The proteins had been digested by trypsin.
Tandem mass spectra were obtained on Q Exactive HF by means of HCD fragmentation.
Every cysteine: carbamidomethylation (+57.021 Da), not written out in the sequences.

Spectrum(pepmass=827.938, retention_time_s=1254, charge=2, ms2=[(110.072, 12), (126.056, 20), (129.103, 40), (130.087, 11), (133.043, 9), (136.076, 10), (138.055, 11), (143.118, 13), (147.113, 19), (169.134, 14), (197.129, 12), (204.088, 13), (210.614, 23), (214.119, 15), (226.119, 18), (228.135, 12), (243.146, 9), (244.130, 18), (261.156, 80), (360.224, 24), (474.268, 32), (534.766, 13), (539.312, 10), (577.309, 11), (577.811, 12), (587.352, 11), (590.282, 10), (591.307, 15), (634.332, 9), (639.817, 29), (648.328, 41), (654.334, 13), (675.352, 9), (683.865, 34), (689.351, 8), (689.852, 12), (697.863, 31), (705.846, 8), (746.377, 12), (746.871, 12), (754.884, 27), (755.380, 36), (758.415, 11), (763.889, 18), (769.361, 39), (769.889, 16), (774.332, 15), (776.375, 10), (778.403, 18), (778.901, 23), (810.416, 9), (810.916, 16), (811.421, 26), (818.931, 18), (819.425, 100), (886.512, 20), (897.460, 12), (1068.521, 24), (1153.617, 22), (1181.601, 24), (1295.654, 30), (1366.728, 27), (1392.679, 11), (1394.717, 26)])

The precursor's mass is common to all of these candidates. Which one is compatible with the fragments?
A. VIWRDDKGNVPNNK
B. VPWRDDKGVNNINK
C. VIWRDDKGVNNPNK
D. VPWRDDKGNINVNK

D
Matches among the b and y ions: 6 for A, 13 for B, 6 for C and 22 for D.

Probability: 99%
Fragment assignments: 819.43: prec-NH3^2 | 261.16: y2 | 648.33: b11^2 | 129.10: y1-H2O | 769.36: b6 | 755.38: b13^2 iso1 | 474.27: y4 | 697.86: b12^2 | 1295.65: b11 | 639.82: b11-NH3^2 | 754.88: b13^2 | 1366.73: a12 | 1394.72: b12 | 360.22: y3 | 1068.52: b9 | 1181.60: b10 | 778.90: y13^2 iso1 | 1153.62: a10 | 886.51: y8 | 147.11: y1 | 818.93: prec-H2O^2 | 778.40: y13^2 | 244.13: y2-NH3 | 769.89: y13-NH3^2 | 214.12: NV internal | 591.31: b10^2 | 169.13: a2 | 654.33: b5 | 534.77: b9^2 | 228.14: NI internal | 897.46: b7 | 746.38: b13-NH3^2 | 197.13: b2 | 689.85: b12-NH3^2 iso1 | 587.35: y5 | 758.42: y7 | 130.09: y1-NH3 | 539.31: b4 | 243.15: y2-H2O | 689.35: b12-NH3^2